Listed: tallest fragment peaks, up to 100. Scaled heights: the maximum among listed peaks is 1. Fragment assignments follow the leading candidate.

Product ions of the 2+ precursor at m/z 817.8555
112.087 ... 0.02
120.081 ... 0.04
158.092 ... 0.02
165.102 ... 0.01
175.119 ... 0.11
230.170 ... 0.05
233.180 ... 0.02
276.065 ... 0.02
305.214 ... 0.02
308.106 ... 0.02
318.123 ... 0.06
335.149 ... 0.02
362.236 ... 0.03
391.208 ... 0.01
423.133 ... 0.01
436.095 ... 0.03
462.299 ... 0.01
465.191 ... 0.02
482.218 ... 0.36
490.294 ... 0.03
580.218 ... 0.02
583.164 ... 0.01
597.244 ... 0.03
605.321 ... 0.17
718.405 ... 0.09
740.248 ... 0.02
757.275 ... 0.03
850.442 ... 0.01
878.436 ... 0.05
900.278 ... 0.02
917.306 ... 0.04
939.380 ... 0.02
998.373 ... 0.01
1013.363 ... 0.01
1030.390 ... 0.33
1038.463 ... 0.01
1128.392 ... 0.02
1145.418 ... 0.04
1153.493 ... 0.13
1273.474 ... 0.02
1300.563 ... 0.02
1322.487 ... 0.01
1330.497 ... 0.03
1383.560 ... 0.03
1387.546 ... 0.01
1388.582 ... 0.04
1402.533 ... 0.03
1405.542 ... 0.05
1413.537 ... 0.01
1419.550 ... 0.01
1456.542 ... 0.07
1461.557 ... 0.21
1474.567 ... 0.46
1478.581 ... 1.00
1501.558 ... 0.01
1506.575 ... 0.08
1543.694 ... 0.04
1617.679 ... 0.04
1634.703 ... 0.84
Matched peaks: 1634.703 (prec); 482.218 (y3); 1030.390 (y7); 605.321 (b3); 1153.493 (b7); 175.119 (y1); 718.405 (b4); 318.123 (y2-NH3); 878.436 (b5); 917.306 (y6); 120.081 (imm. F); 1145.418 (y8); 436.095 (C[Carbamidomethyl]C[Carbamidomethyl]D internal); 362.236 (b1); 597.244 (y4); 757.275 (y5); 490.294 (b2); 158.092 (y1-NH3); 305.214 (cleaved tag); 465.191 (y3-NH3); 335.149 (y2); 1273.474 (y9); 1300.563 (b8); 900.278 (y6-NH3); 580.218 (y4-NH3); 1128.392 (y8-NH3); 112.087 (imm. R-NH3); 740.248 (y5-NH3); 850.442 (a5); 1013.363 (y7-NH3); 423.133 (C[Carbamidomethyl]DF internal); 583.164 (C[Carbamidomethyl]C[Carbamidomethyl]DF internal); 1038.463 (b6); 462.299 (a2)
Proposed sequence: [TMTpro]-GQDLC[Carbamidomethyl]C[Carbamidomethyl]DFC[Carbamidomethyl]R
P(correct): 0.99
Formula: C59[13C]7H104N18[15N]2O22S3
Monoisotopic mass: 1633.6972 Da
Precursor mass error: -0.4 ppm
Intensity explained: 54%
Bond coverage: 9 of 9
Protein's organism: Python bivittatus
Measured neutral mass: 1633.696 Da

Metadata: The material is from Python bivittatus. The sample: material: heart ventricle tissue; mixed: pooled feeding timepoints (TMT multiplex). The enzyme used for digestion was trypsin. The instrument used was Q Exactive HF-X. Fragment peaks have been charge-reduced to 1+ wherever their charge could be determined.